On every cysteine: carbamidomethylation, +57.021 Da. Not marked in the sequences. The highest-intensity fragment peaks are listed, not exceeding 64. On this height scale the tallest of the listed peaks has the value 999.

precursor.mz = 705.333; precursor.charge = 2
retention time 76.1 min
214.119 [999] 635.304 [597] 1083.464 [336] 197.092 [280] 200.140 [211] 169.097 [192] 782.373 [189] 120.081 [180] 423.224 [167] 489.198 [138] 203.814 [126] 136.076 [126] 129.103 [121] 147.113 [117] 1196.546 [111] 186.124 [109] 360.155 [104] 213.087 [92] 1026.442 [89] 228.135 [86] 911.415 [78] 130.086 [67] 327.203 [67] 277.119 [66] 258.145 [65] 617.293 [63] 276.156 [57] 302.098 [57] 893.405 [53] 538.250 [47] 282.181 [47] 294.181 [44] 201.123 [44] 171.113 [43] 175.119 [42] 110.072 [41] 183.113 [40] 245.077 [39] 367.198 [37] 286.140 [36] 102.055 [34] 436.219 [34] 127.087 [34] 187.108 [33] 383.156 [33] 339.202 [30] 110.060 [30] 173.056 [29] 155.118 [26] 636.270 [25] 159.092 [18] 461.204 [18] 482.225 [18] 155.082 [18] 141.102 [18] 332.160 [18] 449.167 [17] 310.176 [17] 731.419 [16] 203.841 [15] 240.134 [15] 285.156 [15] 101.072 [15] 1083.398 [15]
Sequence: VNLGDEFPN[+0.9840]FEK (firm, 99%)
Calculated mass: 1408.6511 Da
Explained intensity: 81%
Fragment matches: imm E at 102.055, imm F at 120.081, y1-H2O+ at 129.103, y1-NH3+ at 130.086, y1+ at 147.113, internal LG at 171.113, internal GD at 173.056, a2+ at 186.124, b2-NH3+ at 197.092, internal NL-CO at 200.140, internal PN[+0.9840] at 213.087, b2+ at 214.119, internal NL at 228.135, internal DE at 245.077, y2-H2O+ at 258.145, y2+ at 276.156, internal EF at 277.119, internal NLG at 285.156, internal LGD at 286.140, internal GDE at 302.098, b3-NH3+ at 310.176, b3+ at 327.203, internal FPN[+0.9840] at 360.155, b4-NH3+ at 367.198, y3+ at 423.224, internal GDEF at 449.167, b5-NH3+ at 482.225, internal DEFP at 489.198, y4+ at 538.250, y5-H2O+ at 617.293, y5+ at 635.304, y6+ at 782.373, y7-H2O+ at 893.405, y7+ at 911.415, y8+ at 1026.442, y9+ at 1083.464, y10+ at 1196.546

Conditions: Digestion: trypsin. The instrument used was Q Exactive.